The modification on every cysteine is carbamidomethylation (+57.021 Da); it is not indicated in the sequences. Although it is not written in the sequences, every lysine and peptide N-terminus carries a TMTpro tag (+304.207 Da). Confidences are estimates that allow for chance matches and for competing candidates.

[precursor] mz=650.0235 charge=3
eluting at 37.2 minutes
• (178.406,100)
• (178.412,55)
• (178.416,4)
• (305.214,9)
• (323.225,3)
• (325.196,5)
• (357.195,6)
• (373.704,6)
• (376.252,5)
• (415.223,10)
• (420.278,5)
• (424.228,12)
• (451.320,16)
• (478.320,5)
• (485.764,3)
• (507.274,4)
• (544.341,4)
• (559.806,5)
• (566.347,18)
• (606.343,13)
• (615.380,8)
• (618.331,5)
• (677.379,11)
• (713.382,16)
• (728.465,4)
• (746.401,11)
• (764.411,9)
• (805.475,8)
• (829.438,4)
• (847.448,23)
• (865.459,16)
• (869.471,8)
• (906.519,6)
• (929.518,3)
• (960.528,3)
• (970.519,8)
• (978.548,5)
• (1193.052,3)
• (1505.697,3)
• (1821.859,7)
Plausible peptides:
1. DSVASTITGVM(ox)DK - secure
Mods: oxidation on M11
Chemical formula: C70[13C]14H144N16[15N]4O29S
Calculated mass: 1947.0480 Da
Error: +0.3 ppm
Share of listed intensity explained: 44%
Bonds covered: 10 of 12
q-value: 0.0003
Residues the ladder does not order: D1-S2, G9-V10
Assignments:
• (178.406,100) "none"
• (178.412,55) "none"
• (178.416,4) "none"
• (305.214,9) "whole tag"
• (323.225,3) "none"
• (325.196,5) "y3-CH4SO²⁺"
• (357.195,6) "y3²⁺"
• (373.704,6) "none"
• (376.252,5) "none"
• (415.223,10) "none"
• (420.278,5) "none"
• (424.228,12) "none"
• (451.320,16) "y1"
• (478.320,5) "none"
• (485.764,3) "y6²⁺"
• (507.274,4) "b2"
• (544.341,4) "none"
• (559.806,5) "none"
• (566.347,18) "y2"
• (606.343,13) "b3"
• (615.380,8) "none"
• (618.331,5) "none"
• (677.379,11) "b4"
• (713.382,16) "y3"
• (728.465,4) "none"
• (746.401,11) "b5-H2O"
• (764.411,9) "b5"
• (805.475,8) "y5-CH4SO"
• (829.438,4) "none"
• (847.448,23) "b6-H2O"
• (865.459,16) "b6"
• (869.471,8) "y5"
• (906.519,6) "y6-CH4SO"
• (929.518,3) "none"
• (960.528,3) "b7-H2O"
• (970.519,8) "y6"
• (978.548,5) "b7"
• (1193.052,3) "none"
• (1505.697,3) "none"
• (1821.859,7) "none"

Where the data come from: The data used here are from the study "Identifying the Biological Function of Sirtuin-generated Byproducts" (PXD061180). The origin of the sample is Homo sapiens. Experimental condition: strain: HCT116; material: cell lysate; extract: soluble fraction after 48-58 °C heat gradient; multiplexed treatments: water control, O-acetyl-ADP-ribose, ADP-ribose, nicotinamide, NAD, AMP (1 mM each). Protease: trypsin. Mass spectrometer Orbitrap Fusion Lumos, fragmentation HCD.